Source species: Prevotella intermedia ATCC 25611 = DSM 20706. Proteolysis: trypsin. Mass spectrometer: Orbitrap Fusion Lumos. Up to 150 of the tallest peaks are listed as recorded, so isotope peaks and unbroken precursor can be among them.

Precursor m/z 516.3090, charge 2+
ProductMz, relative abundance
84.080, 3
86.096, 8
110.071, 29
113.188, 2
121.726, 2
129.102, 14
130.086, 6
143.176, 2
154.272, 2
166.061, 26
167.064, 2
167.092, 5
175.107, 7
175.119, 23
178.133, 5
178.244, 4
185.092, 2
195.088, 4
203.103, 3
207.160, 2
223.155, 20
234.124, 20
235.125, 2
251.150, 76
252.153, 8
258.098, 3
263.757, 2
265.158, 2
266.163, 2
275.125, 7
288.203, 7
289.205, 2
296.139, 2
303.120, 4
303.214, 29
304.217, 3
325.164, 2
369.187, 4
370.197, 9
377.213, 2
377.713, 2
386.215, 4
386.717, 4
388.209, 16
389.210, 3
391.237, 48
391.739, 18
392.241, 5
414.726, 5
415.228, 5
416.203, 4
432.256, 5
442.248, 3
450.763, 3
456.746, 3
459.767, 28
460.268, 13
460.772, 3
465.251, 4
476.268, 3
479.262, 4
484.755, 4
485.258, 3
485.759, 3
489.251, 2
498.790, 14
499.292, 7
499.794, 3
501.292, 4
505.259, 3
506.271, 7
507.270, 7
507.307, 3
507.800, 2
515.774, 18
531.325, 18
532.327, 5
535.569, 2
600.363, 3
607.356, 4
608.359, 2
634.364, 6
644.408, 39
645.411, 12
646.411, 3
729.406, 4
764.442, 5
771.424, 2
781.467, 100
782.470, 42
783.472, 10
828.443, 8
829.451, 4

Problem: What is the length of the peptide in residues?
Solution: Residues: 8.

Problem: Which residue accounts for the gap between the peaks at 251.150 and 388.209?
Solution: With a residue mass of 137.059, histidine (H) matches the gap of 137.059.

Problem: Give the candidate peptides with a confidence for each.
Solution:
#1 LHHLVEKR 99%

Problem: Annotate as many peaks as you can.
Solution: immonium K-NH3 = 84.080; immonium L/I = 86.096; immonium H = 110.071; y1 = 175.119; a2 = 223.155; b2 = 251.150; b2 isotope = 252.153; y4^2+ = 266.163; HH internal = 275.125; y2 = 303.214; y2 isotope = 304.217; b3-H2O = 370.197; b3 = 388.209; b3 isotope = 389.210; y6^2+ = 391.237; y6^2+ isotope = 391.739; y6^2+ 2nd isotope = 392.241; y3 = 432.256; y7-H2O^2+ = 450.763; y7^2+ = 459.767; y7^2+ isotope = 460.268; y7^2+ 2nd isotope = 460.772; HLVE internal = 479.262; b4 = 501.292; parent-H2O^2+ = 507.307; parent-NH3^2+ = 507.800; y4 = 531.325; y4 isotope = 532.327; b5 = 600.363; y5 = 644.408; y5 isotope = 645.411; y5 2nd isotope = 646.411; b6 = 729.406; y6-NH3 = 764.442; y6 = 781.467; y6 isotope = 782.470; y6 2nd isotope = 783.472